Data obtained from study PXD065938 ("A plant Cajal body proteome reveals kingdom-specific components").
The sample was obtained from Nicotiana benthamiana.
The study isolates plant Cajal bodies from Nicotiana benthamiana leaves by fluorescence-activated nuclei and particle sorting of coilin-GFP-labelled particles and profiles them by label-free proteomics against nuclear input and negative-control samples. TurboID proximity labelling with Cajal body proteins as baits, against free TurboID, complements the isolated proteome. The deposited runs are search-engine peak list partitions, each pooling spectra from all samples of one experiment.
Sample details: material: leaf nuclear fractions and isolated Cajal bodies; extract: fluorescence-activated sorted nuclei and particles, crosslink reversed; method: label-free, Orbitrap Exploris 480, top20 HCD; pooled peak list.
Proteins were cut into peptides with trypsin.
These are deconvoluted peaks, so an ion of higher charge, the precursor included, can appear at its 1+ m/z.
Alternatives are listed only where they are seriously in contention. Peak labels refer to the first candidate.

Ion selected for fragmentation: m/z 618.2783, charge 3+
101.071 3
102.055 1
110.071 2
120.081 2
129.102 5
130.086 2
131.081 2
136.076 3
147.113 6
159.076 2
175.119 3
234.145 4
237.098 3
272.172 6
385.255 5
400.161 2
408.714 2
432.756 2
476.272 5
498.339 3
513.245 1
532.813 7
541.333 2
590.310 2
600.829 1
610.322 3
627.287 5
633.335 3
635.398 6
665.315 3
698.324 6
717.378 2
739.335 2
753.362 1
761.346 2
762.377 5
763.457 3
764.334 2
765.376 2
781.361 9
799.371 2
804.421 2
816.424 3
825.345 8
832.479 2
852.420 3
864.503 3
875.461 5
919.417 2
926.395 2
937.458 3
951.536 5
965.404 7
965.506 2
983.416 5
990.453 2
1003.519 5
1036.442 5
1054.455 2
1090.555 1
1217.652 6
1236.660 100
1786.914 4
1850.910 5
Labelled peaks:
immonium E: 102.055
immonium H: 110.071
y1-H2O: 129.102
y1-NH3: 130.086
immonium Y: 136.076
y1: 147.113
b2: 237.098
b3: 400.161
b4: 513.245
b5: 627.287
y5: 665.315
b6: 698.324
y6-CH4SO: 761.346
b7-H2O: 781.361
b7: 799.371
y6: 825.345
y8-CH4SO: 919.417
y7: 926.395
y8-H2O: 965.404
y8: 983.416
y9-CH4SO: 990.453
y9-H2O: 1036.442
y9: 1054.455
Proposed sequence: (+42.01)-GHYLNATAGTC(+57.02)EEM(+15.99)IK
Certainty: fairly high
Close rivals: nothing close
Chemical formula: C77H121N21O28S2
Precursor error: -0.0 ppm
Measured neutral mass: 1851.813 Da